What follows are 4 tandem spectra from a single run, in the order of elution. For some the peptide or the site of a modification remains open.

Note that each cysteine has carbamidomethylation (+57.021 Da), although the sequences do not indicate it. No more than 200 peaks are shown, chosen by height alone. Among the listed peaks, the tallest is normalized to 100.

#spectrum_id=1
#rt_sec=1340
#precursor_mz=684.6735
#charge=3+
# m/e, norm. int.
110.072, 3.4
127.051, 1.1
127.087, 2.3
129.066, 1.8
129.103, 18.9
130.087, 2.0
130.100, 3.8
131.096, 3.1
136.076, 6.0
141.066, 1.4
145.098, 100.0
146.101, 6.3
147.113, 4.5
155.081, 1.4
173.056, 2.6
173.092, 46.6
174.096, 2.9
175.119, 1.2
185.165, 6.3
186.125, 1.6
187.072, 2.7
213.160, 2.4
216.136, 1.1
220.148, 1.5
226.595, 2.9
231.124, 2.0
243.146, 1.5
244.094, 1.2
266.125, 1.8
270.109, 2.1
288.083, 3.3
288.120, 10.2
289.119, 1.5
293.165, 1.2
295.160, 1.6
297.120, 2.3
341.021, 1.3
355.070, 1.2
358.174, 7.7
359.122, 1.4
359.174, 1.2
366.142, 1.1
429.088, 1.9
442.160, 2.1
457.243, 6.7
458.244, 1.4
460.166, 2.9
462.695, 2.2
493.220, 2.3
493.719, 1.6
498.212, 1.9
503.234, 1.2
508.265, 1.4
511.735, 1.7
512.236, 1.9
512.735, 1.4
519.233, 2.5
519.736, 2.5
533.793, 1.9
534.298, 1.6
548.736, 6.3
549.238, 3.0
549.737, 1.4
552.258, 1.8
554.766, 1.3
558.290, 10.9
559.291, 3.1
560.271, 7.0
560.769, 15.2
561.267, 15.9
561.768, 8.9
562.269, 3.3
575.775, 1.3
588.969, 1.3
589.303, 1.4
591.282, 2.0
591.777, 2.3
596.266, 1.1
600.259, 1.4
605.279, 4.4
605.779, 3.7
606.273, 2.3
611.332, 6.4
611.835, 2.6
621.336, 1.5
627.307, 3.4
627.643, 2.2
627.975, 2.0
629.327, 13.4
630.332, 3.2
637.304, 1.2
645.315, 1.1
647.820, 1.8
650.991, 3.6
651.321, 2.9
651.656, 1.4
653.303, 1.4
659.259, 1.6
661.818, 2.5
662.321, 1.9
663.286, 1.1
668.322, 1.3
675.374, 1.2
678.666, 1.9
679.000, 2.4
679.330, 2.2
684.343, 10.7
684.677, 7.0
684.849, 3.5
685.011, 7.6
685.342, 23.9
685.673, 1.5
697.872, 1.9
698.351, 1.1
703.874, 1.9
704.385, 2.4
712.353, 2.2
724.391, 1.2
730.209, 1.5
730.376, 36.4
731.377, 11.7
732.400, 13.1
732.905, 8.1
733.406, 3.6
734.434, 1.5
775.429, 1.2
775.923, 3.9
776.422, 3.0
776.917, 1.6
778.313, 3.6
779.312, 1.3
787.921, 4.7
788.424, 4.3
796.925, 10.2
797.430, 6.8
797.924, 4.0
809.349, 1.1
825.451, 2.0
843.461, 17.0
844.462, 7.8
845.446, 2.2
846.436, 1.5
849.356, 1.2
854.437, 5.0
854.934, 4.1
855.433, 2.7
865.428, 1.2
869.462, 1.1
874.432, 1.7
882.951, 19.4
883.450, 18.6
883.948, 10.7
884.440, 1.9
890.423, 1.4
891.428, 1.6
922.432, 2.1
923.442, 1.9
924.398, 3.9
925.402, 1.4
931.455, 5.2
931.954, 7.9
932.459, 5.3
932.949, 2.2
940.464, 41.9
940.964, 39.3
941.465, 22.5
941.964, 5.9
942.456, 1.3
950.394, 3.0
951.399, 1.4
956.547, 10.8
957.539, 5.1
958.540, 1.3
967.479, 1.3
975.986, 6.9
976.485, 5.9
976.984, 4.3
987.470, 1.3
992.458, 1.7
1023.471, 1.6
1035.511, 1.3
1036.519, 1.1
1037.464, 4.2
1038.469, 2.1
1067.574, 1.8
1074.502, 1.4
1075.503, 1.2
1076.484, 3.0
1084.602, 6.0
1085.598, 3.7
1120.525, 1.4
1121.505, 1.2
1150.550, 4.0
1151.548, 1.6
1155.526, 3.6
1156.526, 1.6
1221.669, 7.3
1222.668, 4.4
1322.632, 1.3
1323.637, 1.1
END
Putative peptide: TADGDEGGKHQLITATVN[Ammonia-loss]GGK 75%
Peak labels:
110.07  imm H
129.10  y1-18
130.09  y1-17
145.10  a2
146.10  a2 13C
147.11  y1
155.08  b2-18
173.06  DG internal
173.09  b2
174.10  b2 13C
186.13  y2-18
187.07  AD internal
243.15  y3-18
244.09  ADG internal
266.13  HQ internal
270.11  b3-18
288.08  DGD internal
288.12  b3
358.17  y4
359.12  ADGD internal
359.17  y4 13C
442.16  b5-18
457.24  y5
458.24  y5 13C
460.17  b5
548.74  b11(2+)
549.24  b11(2+) 13C
549.74  b11(2+) 13C2
558.29  y6
559.29  y6 13C
588.97  y18(3+)
589.30  y18(3+) 13C
605.28  b12(2+)
605.78  b12(2+) 13C
611.33  y12(2+)
611.84  y12(2+) 13C
627.31  y19(3+)
627.64  y19(3+) 13C
627.98  y19(3+) 13C2
629.33  y7
630.33  y7 13C
650.99  y20(3+)
651.32  y20(3+) 13C
651.66  y20(3+) 13C2
653.30  b13-17(2+)
661.82  b13(2+)
662.32  b13(2+) 13C
678.67  prec-18(3+)
679.00  prec-18(3+) 13C
679.33  prec-18(3+) 13C2
684.68  prec(3+)
685.01  prec(3+) 13C
712.35  b14(2+)
730.38  y8
731.38  y8 13C
732.40  y15(2+)
732.91  y15(2+) 13C
733.41  y15(2+) 13C2
787.92  y16-18(2+)
788.42  y16-18(2+) 13C
796.93  y16(2+)
797.43  y16(2+) 13C
797.92  y16(2+) 13C2
825.45  y9-18
843.46  y9
844.46  y9 13C
854.44  y17(2+)
854.93  y17(2+) 13C
855.43  y17(2+) 13C2
874.43  y18-17(2+)
882.95  y18(2+)
883.45  y18(2+) 13C
883.95  y18(2+) 13C2
931.46  y19-18(2+)
931.95  y19-17(2+)
932.46  y19-17(2+) 13C
940.46  y19(2+)
940.96  y19(2+) 13C
941.47  y19(2+) 13C2
941.96  y19(2+) 13C3
950.39  b10-18
951.40  b10-18 13C
956.55  y10
967.48  y20-17(2+)
975.99  y20(2+)
976.49  y20(2+) 13C
976.98  y20(2+) 13C2
1067.57  y11-17
1084.60  y11
1085.60  y11 13C
1221.67  y12
1222.67  y12 13C
1322.63  b13
1323.64  b13 13C

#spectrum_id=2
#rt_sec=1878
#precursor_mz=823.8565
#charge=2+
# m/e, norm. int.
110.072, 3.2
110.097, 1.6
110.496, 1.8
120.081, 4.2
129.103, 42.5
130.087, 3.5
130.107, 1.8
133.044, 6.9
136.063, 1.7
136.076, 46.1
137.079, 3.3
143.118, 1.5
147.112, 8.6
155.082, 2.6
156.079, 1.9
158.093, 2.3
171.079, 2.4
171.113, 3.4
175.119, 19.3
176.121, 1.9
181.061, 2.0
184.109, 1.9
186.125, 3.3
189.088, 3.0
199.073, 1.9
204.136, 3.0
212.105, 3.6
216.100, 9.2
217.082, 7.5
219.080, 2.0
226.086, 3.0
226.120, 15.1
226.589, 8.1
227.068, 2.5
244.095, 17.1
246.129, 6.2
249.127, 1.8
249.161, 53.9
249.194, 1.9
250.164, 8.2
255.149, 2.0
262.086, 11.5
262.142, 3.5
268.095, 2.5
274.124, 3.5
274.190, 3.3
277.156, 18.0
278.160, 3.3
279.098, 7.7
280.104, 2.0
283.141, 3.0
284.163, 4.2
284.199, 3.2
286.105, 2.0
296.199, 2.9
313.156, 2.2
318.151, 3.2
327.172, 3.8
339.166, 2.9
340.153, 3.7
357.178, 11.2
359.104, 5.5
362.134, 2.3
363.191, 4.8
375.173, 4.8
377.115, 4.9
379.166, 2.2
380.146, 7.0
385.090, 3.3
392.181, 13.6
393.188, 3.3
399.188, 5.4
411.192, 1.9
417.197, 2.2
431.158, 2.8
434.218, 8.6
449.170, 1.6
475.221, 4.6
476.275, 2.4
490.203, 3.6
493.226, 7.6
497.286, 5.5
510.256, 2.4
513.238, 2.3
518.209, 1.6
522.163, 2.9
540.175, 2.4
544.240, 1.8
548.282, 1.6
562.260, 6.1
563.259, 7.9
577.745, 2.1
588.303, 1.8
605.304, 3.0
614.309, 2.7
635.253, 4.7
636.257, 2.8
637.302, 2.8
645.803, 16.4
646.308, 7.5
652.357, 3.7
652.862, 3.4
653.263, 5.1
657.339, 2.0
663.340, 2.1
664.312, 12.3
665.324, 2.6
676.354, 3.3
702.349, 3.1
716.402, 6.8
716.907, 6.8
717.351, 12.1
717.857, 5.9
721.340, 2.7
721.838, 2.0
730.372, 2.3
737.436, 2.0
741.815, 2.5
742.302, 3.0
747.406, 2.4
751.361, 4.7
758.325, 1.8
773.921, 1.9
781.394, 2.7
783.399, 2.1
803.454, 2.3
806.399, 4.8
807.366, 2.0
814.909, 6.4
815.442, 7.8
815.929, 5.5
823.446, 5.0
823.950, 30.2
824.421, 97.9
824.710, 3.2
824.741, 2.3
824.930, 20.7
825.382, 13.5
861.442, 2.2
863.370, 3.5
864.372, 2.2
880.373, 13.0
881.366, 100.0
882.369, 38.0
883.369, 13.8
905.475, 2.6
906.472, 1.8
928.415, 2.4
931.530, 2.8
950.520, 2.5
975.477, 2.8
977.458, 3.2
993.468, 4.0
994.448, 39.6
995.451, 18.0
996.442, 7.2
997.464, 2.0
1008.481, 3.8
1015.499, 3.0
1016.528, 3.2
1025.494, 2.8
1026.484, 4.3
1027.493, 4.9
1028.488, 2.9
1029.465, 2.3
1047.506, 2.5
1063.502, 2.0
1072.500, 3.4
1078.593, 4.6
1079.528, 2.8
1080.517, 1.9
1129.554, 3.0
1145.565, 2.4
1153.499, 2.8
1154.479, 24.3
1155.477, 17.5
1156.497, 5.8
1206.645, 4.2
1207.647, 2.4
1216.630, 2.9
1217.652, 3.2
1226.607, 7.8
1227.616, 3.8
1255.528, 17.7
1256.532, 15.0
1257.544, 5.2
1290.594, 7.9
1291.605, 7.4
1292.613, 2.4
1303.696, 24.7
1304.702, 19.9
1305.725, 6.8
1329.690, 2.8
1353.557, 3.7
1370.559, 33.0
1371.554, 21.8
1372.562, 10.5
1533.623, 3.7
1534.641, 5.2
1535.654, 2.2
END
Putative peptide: IYDTCIGCTQ[Deamidated]CVR 99%
Modifications: deamidation on Q10
Molecular formula: C66H107N19O24S3
Intensity explained: 46%
Protein: Photosystem I iron-sulfur center (psaC, P62090)
Stretches of unproven order: G7-C8
Peak labels:
133.04  imm C(cam)
136.08  imm Y
137.08  imm Y 13C
143.12  IG-28 internal
158.09  y1-17
171.11  IG internal
175.12  y1
176.12  y1 13C
189.09  DT-28 internal
199.07  DT-18 internal
217.08  DT internal
246.13  CI-28 internal
249.16  a2
250.16  a2 13C
262.09  TC internal
274.12  CI internal
274.19  y2
277.16  b2
278.16  b2 13C
279.10  YD internal
280.10  YD internal 13C
359.10  DTC-18 internal
362.13  YDT-18 internal
375.17  TCI internal
377.12  DTC internal
380.15  YDT internal
392.18  b3
393.19  b3 13C
417.20  y3-17
434.22  y3
475.22  b4-18
493.23  b4
540.18  YDTC internal
563.26  y4
577.75  y9(2+)
635.25  b5-18
636.26  b5-18 13C
653.26  b5
664.31  y5
881.37  y7
882.37  y7 13C
883.37  y7 13C2
994.45  y8
995.45  y8 13C
1154.48  y9
1155.48  y9 13C
1255.53  y10
1256.53  y10 13C
1257.54  y10 13C2
1370.56  y11
1371.55  y11 13C
1372.56  y11 13C2
1533.62  y12

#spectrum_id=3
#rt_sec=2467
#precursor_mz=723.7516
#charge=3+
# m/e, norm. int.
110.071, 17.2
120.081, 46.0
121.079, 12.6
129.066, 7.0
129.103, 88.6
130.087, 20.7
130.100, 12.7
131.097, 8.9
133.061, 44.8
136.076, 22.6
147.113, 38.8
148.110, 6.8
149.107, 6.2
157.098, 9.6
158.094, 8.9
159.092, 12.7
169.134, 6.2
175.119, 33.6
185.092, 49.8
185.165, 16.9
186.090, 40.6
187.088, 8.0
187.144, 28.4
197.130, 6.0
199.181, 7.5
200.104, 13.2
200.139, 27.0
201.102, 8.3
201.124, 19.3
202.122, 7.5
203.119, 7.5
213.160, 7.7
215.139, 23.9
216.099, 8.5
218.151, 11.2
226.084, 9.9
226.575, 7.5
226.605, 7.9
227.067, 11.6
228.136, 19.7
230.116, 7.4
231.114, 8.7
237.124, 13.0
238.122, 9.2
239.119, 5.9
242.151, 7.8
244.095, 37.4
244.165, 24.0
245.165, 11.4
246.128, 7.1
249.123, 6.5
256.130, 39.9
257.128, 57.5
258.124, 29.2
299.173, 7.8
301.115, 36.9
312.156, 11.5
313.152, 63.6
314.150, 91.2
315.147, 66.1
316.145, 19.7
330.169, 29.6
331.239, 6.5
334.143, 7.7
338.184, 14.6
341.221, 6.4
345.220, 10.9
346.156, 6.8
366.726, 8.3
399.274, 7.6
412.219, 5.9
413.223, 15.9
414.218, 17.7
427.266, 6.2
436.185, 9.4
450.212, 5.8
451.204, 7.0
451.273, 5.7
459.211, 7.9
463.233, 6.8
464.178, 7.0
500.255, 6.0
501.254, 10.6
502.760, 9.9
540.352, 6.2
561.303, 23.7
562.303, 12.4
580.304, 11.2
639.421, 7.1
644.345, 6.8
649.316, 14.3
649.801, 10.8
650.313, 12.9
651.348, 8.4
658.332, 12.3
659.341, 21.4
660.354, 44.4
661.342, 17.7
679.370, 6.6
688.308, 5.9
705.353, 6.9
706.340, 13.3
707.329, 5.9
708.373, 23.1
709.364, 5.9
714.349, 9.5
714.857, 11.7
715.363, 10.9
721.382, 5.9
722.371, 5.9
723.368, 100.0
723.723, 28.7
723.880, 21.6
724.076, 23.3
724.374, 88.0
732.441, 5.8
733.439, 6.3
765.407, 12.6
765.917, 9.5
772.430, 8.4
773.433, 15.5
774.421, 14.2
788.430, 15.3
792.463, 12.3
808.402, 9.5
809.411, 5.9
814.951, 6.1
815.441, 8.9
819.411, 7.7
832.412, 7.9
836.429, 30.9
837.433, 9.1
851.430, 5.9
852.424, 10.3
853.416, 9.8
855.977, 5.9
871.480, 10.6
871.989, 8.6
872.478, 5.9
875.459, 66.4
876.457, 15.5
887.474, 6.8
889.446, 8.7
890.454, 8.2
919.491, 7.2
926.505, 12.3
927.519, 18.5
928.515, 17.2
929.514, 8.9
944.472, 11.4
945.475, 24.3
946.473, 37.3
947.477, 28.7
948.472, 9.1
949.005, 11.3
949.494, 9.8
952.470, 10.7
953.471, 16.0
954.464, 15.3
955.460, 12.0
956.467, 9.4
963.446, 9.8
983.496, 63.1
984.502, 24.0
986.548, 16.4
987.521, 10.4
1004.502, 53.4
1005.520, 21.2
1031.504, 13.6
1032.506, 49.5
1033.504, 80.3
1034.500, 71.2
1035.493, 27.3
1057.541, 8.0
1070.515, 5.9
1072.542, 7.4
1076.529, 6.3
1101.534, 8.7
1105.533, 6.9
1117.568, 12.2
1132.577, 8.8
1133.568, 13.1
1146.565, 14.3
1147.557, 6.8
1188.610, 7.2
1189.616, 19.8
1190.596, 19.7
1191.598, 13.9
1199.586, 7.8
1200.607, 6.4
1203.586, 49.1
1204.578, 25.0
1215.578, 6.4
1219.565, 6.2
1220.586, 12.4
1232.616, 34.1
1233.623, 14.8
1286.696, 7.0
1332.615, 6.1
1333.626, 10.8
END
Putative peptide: KANILVTAASGGVGHYAVQLAK with an M+1 precursor 55%
Peak labels:
110.07  imm H
129.10  y1-18
130.09  y1-17
136.08  imm Y
147.11  y1
200.14  b2
201.12  y2-17
218.15  y2
331.24  y3
399.27  a4
427.27  b4
540.35  b5
639.42  b6
679.37  y14(2+)
765.41  y16(2+)
792.46  y7
814.95  y17(2+)
871.48  y18(2+)
871.99  y18(2+) 13C
919.49  b19(2+)
986.55  y9
1286.70  y13

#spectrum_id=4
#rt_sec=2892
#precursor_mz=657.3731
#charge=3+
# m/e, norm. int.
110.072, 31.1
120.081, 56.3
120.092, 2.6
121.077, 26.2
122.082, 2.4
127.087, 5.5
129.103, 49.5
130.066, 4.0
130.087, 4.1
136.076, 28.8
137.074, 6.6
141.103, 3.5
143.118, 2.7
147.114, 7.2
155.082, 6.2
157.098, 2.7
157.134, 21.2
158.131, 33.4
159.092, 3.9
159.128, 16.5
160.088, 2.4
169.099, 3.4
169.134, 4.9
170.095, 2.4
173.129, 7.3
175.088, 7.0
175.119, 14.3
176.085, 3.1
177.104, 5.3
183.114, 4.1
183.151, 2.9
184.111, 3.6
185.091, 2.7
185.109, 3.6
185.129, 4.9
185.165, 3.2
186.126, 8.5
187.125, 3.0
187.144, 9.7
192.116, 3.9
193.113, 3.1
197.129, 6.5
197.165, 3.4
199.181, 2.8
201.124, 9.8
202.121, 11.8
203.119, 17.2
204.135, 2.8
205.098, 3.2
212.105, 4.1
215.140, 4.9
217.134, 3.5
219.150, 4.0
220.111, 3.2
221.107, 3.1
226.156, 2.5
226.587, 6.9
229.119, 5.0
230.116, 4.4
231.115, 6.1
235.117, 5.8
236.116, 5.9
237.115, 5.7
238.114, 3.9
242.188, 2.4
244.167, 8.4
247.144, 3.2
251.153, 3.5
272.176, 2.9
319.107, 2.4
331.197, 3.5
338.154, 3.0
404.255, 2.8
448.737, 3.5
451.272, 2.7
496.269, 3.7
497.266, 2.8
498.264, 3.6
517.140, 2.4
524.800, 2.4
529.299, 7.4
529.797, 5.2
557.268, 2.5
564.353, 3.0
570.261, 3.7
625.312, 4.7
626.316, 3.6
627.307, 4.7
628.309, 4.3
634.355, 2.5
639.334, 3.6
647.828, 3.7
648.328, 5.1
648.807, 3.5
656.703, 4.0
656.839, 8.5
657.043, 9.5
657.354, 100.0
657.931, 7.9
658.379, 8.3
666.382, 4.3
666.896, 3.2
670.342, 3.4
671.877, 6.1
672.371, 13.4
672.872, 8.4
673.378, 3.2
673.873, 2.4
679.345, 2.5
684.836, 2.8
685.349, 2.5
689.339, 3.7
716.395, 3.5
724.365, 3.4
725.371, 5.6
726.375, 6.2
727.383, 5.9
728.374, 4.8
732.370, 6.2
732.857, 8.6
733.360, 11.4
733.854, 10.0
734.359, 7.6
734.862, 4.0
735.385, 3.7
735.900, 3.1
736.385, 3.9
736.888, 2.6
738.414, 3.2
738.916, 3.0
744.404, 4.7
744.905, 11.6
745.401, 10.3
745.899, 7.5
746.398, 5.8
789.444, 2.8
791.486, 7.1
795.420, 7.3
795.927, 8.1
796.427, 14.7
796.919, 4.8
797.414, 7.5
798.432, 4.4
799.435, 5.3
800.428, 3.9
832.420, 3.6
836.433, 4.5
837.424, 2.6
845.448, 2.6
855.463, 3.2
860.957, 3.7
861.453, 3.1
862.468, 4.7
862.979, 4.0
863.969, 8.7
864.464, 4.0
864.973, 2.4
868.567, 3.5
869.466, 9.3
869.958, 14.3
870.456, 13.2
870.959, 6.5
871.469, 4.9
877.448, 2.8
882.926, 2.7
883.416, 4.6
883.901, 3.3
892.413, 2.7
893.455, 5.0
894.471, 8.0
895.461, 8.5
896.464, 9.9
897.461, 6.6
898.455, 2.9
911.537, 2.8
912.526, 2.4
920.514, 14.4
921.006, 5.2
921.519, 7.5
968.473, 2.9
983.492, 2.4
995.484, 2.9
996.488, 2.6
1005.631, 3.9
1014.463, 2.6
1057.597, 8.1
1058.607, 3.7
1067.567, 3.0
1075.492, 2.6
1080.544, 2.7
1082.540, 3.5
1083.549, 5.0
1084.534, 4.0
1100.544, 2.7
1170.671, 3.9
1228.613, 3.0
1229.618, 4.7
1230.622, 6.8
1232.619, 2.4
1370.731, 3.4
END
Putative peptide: KLEGAVEAIHENLIYLR with an M+2 precursor 40% / KLEGAVEAIHENILYLR with an M+2 precursor 40%
Mass alone cannot separate the I and L versions.
Peak labels for the first candidate:
110.07  imm H
136.08  imm Y
175.12  y1
242.19  b2
451.27  y3
524.80  b10(2+)
529.30  y8(2+)
529.80  y8(2+) 13C
564.35  y4
656.70  prec(3+)
657.04  prec(3+) 13C
791.49  y6
798.43  b8
799.44  y14(2+)
855.46  y15-17(2+)
863.97  y15(2+)
864.46  y15(2+) 13C
864.97  y15(2+) 13C2
911.54  b9
920.51  y7
921.52  y7 13C
1057.60  y8
1058.61  y8 13C
1170.67  y9
1370.73  y11

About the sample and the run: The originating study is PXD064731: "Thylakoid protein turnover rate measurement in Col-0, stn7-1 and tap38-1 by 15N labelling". The sample was sourced from Arabidopsis thaliana. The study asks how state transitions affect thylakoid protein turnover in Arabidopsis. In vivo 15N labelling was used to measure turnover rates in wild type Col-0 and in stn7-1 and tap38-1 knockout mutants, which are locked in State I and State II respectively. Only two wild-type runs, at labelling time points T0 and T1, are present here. Sample conditions: strain: Col-0; genotype: wild type; treatment: 15N metabolic labelling. The peptides come from proteins digested with trypsin. Instrument = Orbitrap Exploris 240; fragmentation = HCD.